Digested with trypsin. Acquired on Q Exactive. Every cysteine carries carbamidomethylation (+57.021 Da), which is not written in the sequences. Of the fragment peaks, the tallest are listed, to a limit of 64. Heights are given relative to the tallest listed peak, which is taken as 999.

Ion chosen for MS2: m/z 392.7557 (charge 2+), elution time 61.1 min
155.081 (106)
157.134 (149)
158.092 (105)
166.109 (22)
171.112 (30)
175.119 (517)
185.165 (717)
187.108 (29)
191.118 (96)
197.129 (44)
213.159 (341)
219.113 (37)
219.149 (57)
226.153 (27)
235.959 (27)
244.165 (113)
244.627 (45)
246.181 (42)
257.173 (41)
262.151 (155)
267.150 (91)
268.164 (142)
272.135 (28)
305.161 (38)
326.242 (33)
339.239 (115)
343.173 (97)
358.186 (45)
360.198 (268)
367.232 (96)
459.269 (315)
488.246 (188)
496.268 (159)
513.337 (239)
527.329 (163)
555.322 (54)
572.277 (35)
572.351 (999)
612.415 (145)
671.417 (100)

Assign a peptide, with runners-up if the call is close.
LVLVANR
Estimated probability: 0.99

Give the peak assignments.
158.092: y_1-NH3; 171.112: int(VA); 175.119: y_1; 185.165: a_2; 213.159: b_2; 272.135: y_2-NH3; 326.242: b_3; 343.173: y_3-NH3; 360.198: y_3; 459.269: y_4; 555.322: y_5-NH3; 572.351: y_5; 671.417: y_6

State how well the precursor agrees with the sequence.
Theoretical m/z 392.7556; mass error +0.2 ppm.

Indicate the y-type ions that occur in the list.
y1, y3, y4, y5 and y6.